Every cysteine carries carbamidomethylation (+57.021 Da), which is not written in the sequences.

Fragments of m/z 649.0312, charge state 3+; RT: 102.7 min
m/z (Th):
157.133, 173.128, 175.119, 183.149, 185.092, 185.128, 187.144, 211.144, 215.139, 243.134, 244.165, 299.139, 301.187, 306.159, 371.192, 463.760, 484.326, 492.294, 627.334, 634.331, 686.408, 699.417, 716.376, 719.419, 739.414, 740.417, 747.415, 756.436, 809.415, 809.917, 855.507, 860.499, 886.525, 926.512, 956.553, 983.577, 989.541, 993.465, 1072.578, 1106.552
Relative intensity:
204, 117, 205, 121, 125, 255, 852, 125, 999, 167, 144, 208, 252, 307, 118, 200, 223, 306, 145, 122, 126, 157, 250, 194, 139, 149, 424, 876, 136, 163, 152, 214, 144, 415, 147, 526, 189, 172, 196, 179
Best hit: GRLYGSILETVGNTPVIR
Probability: 99%
Alternatives: none found
Modified residues: none
Calculated mass: 1944.0793 Da
Protein: Cysteine synthase B (cysK, Q5LR83)
Residues: 9-26
Residues whose order the peaks leave open: G1-S6, N13-T14, P15-I17
Ion assignments:
* 175.119 = y1+
* 484.326 = y4+
* 699.417 = y6+
* 756.436 = y7+
* 855.507 = y8+
* 956.553 = y9+
* 634.331 = b6+
* 747.415 = b7+
* 860.499 = b8+
* 989.541 = b9+
* 739.414 = y7-NH3+
* 1072.578 = b10-H2O+
* 719.419 = a7+

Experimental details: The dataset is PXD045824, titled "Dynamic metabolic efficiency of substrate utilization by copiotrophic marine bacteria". Species listed for the study: Alteromonas macleodii and Ruegeria pomeroyi DSS-3. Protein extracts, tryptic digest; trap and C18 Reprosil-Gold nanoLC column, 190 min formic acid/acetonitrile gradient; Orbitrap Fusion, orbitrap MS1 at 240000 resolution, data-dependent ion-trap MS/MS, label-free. Recorded for this sample: strain: DSS-3; material: cells; medium: glucose + acetate. Digested with trypsin. Spectra were acquired on Orbitrap Fusion.